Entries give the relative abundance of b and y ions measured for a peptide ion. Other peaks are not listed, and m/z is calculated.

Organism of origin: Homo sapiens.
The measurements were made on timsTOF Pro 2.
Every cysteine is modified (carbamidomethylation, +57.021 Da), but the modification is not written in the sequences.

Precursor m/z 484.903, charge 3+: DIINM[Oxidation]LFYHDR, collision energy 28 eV
Peak: 290.146, Intensity: 290 y2
Peak: 425.714, Intensity: 449 y6++
Peak: 427.205, Intensity: 999 y3
Peak: 499.232, Intensity: 518 y7++
Peak: 556.253, Intensity: 803 y8++
Peak: 590.268, Intensity: 416 y4
Peak: 612.795, Intensity: 691 y9++
Peak: 737.337, Intensity: 883 y5
Peak: 850.421, Intensity: 898 y6
Peak: 863.433, Intensity: 395 b7
Peak: 997.456, Intensity: 228 y7
Peak: 1111.499, Intensity: 51 y8

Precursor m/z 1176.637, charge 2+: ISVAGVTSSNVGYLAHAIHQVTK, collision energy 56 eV
Peak: 371.229, Intensity: 999 b4
Peak: 428.250, Intensity: 747 b5
Peak: 475.287, Intensity: 645 y4
Peak: 612.346, Intensity: 858 y5
Peak: 628.366, Intensity: 401 b7
Peak: 725.430, Intensity: 480 y6
Peak: 796.468, Intensity: 448 y7
Peak: 933.526, Intensity: 448 y8
Peak: 1015.542, Intensity: 440 b11
Peak: 1117.648, Intensity: 338 y10
Peak: 1337.732, Intensity: 433 y12
Peak: 1436.801, Intensity: 464 y13

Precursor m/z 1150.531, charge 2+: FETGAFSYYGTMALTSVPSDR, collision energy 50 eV
Peak: 377.178, Intensity: 664 y3
Peak: 378.166, Intensity: 485 b3
Peak: 474.231, Intensity: 999 y4
Peak: 506.225, Intensity: 456 b5
Peak: 573.299, Intensity: 525 y5
Peak: 653.293, Intensity: 687 b6
Peak: 660.331, Intensity: 456 y6
Peak: 740.325, Intensity: 318 b7
Peak: 761.379, Intensity: 335 y7
Peak: 874.463, Intensity: 214 y8
Peak: 903.388, Intensity: 774 b8
Peak: 945.500, Intensity: 312 y9
Peak: 1066.452, Intensity: 410 b9
Peak: 1076.541, Intensity: 341 y10
Peak: 1123.473, Intensity: 404 b10
Peak: 1177.588, Intensity: 243 y11
Peak: 1224.521, Intensity: 52 b11
Peak: 1234.610, Intensity: 427 y12
Peak: 1397.673, Intensity: 439 y13
Peak: 1426.598, Intensity: 306 b13
Peak: 1539.682, Intensity: 439 b14
Peak: 1647.768, Intensity: 208 y15